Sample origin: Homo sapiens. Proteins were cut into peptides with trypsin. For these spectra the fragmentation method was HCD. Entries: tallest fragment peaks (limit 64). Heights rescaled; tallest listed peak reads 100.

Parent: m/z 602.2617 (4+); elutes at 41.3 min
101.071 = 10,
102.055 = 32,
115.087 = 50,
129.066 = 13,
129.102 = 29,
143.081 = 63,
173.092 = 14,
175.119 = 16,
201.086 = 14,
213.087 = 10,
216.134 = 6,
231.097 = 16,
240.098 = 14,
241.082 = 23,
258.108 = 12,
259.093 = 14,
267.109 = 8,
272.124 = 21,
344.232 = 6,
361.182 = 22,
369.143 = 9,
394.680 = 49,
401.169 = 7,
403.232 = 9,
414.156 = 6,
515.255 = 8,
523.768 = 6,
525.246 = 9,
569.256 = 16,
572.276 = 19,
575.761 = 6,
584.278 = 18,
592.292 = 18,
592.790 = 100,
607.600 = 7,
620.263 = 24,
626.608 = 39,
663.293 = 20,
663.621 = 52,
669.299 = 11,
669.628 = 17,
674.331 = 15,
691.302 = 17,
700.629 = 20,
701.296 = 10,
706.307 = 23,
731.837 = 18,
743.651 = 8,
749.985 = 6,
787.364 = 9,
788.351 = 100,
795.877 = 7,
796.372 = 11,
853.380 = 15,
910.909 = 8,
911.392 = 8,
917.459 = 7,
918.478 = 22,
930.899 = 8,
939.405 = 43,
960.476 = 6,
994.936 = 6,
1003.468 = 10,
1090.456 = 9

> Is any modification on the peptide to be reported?
No reportable modification.

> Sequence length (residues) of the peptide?
Peptide length = 23 residues.

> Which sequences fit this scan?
{"AAEEQGDDQDSEKSKPAGSDGER": "99%"}

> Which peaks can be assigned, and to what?
101.071	imm Q
102.055	imm E
115.087	a2
129.066	int. AG
143.081	b2
173.092	int. AE-CO
175.119	y1
201.086	int. AE
216.134	int. KS
231.097	int. EE-CO
240.098	int. EQ-H2O
241.082	int. EE-H2O
258.108	int. EQ
259.093	int. EE
272.124	b3
344.232	int. KSK
361.182	y3
394.680	y8^2+
401.169	b4
569.256	y16^3+
607.600	y17^3+
620.263	y6
626.608	y18^3+
669.299	y19^3+
669.628	y19^3+ isotope
674.331	y13^2+
691.302	y7
731.837	y14^2+
787.364	y15-NH3^2+
788.351	y8
795.877	y15^2+
796.372	y15^2+ isotope
853.380	y16^2+
910.909	y17^2+
930.899	y18-NH3^2+
939.405	y18^2+
994.936	y19-NH3^2+
1003.468	y10

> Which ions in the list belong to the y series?
y1, y3, y6, y7, y8, y10, y13, y14, y15, y16, y17, y18 and y19.

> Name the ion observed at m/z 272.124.
The ion b3 accounts for m/z 272.124: the first 3 residues (AAE), charge 1+.

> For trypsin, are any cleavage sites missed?
Cleavage did not occur after K13; the total is 1.